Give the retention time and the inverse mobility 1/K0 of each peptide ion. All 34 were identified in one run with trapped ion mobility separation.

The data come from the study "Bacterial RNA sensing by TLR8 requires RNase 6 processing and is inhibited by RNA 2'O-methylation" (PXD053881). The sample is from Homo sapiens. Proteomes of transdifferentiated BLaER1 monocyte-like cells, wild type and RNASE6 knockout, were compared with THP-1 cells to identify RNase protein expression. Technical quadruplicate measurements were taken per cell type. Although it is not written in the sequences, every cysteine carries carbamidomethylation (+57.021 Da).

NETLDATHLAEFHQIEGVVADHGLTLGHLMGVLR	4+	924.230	88.5	1.034
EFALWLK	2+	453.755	72.3	0.798
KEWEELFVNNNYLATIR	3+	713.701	80.8	0.894
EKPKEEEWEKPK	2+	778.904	6.9	1.018
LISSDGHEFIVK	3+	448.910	39.0	0.782
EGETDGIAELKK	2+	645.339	20.5	0.954
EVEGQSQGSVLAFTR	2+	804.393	49.1	1.042
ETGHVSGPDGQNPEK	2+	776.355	7.1	1.006
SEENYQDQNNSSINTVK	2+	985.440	19.1	1.091
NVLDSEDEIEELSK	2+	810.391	65.5	1.034
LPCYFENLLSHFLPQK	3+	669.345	91.6	0.908
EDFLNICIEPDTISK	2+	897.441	81.1	1.091
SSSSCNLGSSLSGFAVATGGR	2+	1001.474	65.5	1.142
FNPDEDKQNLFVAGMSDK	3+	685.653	54.7	0.861
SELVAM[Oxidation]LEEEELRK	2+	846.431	57.6	1.101
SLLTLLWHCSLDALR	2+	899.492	91.3	1.165
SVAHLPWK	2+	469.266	29.3	0.833
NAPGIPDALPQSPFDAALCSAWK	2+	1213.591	87.7	1.282
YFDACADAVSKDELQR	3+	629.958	43.6	0.862
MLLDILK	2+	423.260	74.6	0.786
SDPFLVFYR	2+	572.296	76.6	0.881
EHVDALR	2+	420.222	10.0	0.772
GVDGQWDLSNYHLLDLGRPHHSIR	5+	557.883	68.4	0.857
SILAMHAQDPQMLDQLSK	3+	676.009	66.0	0.870
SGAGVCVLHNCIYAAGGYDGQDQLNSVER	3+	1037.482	64.8	0.995
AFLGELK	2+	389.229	40.0	0.755
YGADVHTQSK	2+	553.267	6.2	0.831
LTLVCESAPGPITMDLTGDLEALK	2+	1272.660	89.6	1.325
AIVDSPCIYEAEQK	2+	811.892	47.3	1.034
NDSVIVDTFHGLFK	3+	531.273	80.7	0.822
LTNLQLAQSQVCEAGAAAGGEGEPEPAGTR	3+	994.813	62.5	1.158
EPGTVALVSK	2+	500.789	24.6	0.840
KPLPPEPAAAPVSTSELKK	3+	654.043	31.9	0.955
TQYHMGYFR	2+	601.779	27.2	0.925